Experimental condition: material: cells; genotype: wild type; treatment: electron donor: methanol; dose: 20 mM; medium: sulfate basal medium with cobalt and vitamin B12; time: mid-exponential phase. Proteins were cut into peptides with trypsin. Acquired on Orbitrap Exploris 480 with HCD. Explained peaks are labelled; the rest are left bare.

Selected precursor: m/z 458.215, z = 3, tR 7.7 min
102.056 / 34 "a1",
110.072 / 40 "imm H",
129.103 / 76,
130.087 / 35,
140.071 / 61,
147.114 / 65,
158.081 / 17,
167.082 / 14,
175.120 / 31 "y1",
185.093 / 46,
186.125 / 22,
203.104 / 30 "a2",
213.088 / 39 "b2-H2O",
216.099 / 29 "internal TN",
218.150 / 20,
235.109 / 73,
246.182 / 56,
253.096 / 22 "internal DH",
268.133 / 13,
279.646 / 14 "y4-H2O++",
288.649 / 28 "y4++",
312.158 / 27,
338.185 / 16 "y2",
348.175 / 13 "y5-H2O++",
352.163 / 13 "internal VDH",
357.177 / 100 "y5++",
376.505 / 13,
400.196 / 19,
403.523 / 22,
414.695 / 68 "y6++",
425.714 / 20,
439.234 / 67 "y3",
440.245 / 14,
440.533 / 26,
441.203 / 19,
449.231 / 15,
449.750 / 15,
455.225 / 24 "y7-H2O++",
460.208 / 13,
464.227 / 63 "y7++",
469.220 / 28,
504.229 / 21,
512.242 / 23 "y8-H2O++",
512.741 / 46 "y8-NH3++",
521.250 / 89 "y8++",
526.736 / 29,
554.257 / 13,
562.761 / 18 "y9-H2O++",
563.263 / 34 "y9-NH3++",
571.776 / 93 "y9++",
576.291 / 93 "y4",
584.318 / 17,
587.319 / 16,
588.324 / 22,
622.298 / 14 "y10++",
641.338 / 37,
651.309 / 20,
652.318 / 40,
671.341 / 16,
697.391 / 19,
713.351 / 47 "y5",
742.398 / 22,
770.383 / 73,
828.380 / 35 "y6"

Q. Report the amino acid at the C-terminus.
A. Arginine, R.

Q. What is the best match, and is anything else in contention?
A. ETTNVDHHTYR, 99%